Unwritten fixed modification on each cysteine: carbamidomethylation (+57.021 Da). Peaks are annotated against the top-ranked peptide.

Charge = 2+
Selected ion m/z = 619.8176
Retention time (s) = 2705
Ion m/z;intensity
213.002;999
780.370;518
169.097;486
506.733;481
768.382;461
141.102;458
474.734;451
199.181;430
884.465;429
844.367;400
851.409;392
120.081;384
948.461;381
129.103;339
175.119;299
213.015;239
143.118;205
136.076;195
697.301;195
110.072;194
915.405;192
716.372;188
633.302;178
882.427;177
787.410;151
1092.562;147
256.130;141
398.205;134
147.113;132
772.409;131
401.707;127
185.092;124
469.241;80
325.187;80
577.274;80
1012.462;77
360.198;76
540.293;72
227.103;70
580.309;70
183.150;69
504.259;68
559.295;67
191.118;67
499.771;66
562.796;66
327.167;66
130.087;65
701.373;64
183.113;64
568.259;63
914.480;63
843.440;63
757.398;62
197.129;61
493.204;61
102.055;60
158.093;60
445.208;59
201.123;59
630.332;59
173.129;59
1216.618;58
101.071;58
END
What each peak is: y1 +R (175.12), y4 +M(+15.99)VM(+15.99) (568.26), y5 +E (697.30), y6 +F (844.37), y7 +A (915.41), y8 +P (1012.46), y8²⁺ (506.73), y1-NH3 (158.09), y4-CH4SO (504.26), y5-CH4SO (633.30), y6-CH4SO (780.37), y7-CH4SO (851.41), y8-CH4SO (948.46), y8-CH4SO²⁺ (474.73), a2 (199.18), PAFE internal (445.21), Imm-E (102.06), Imm-F (120.08)
Leading candidate: LIPAFEM(+15.99)VM(+15.99)R (confidence 0.99)
Formula: C55H91N13O15S2
Monoisotopic mass: 1237.6199 Da
Precursor error: +0.6 ppm

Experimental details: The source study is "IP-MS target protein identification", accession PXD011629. Sample conditions: material: SDS-PAGE gel band of immunoprecipitate; treatment: immunoprecipitation with monoclonal antibody; extract: antibody pull-down, in-gel digest. Digested with trypsin. The peptide ions were fragmented by HCD.